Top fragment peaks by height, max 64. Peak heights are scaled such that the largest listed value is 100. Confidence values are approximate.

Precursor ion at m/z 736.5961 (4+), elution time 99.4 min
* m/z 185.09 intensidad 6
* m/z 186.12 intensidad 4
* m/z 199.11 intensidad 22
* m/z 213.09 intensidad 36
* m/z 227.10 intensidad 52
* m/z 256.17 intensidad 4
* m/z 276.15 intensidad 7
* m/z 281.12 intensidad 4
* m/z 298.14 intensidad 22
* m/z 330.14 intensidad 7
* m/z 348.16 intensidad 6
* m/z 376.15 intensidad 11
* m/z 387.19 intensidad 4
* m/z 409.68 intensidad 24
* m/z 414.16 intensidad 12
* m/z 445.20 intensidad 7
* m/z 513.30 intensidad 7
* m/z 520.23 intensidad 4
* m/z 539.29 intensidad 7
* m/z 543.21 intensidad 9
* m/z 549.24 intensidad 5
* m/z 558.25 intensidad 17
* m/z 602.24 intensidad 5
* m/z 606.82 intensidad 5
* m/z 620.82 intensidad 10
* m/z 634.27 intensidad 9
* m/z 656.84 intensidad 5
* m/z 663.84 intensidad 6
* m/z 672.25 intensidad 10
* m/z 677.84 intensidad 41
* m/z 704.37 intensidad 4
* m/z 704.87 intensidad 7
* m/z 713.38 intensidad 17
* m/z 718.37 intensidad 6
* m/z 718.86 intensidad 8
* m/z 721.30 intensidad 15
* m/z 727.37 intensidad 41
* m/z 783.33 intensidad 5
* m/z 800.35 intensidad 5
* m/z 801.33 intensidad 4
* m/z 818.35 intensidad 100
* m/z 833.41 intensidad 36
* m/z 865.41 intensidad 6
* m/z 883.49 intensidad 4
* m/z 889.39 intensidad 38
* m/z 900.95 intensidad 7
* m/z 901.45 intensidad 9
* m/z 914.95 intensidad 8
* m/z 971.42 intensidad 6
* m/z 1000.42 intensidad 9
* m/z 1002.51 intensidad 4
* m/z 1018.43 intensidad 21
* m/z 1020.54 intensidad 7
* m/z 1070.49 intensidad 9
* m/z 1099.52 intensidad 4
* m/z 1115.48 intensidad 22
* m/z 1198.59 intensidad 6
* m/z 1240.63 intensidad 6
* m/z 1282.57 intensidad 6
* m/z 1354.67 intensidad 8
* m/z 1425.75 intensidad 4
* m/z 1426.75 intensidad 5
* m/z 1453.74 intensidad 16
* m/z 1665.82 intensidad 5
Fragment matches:
818.35 → y7
227.10 → PE internal
727.37 → b13^2+
677.84 → b12^2+
889.39 → y8
833.41 → b15^2+
213.09 → PD internal
409.68 → y7^2+
1115.48 → y10
199.11 → PE-CO internal
298.14 → PEA internal
1018.43 → y9
558.25 → y10^2+
1453.74 → b13
721.30 → y6
414.16 → PSND internal
376.15 → PDY internal
672.25 → PSNDEE internal
620.82 → b11^2+
543.21 → PSNDE internal
634.27 → y5
1000.42 → y9-H2O
1354.67 → b12
718.86 → b13-NH3^2+
914.95 → b16^2+
1020.54 → b9
276.15 → y2
513.30 → b5
539.29 → b10^2+
445.20 → y8^2+
1240.63 → b11
185.09 → PS internal
718.37 → b13-H2O^2+
800.35 → y7-H2O
549.24 → y10-H2O^2+
1426.75 → a13 isotope
1665.82 → b15
602.24 → PDYPE internal
520.23 → y4
256.17 → b3
1425.75 → a13
883.49 → b8
387.19 → y3-H2O
801.33 → y7-NH3
Ranked matches:
#1 AAIKELQEHGYNVPDYPEAPSNDEEK, 99%
Mods: none | Error: -0.6 ppm | Explained intensity: 85% | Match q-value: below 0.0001 | Organism: Chlorobaculum tepidum | Observed mass: 2942.355 Da

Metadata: Biological source: Chlorobaculum tepidum TLS. Recorded for this sample: material: whole cell lysate; time: 40 hours post incubation. Proteins were proteolysed with trypsin. Spectra were acquired by HCD fragmentation.